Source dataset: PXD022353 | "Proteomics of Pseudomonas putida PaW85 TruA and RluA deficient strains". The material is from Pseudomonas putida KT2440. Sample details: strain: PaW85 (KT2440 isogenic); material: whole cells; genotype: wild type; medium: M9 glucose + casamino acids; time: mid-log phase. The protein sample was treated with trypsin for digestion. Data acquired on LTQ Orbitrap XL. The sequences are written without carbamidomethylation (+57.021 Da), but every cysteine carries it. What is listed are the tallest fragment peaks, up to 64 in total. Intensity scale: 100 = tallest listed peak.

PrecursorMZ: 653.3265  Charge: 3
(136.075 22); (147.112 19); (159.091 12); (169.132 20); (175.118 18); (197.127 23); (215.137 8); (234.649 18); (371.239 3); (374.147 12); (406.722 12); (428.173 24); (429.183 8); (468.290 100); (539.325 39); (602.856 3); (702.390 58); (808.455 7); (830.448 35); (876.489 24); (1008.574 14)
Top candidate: GMNALWNNGGIQYAPPVR (90%)
PTMs: none | Molecular formula: C87H132N26O24S | Error: -2.6 ppm | Matched intensity: 75% | Cleavages seen: 7 of 17 | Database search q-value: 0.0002 | From protein: Amino-acid ABC transporter-binding protein YhdW (yhdW, Q88NB5)
Peak identities:
(136.075 22) imm Y; (147.112 19) n/a; (159.091 12) imm W; (169.132 20) int. PV-CO; (175.118 18) y1; (197.127 23) int. PV; (215.137 8) n/a; (234.649 18) y4++; (371.239 3) y3; (374.147 12) b4; (406.722 12) n/a; (428.173 24) n/a; (429.183 8) n/a; (468.290 100) y4; (539.325 39) y5; (602.856 3) n/a; (702.390 58) y6; (808.455 7) n/a; (830.448 35) y7; (876.489 24) n/a; (1008.574 14) n/a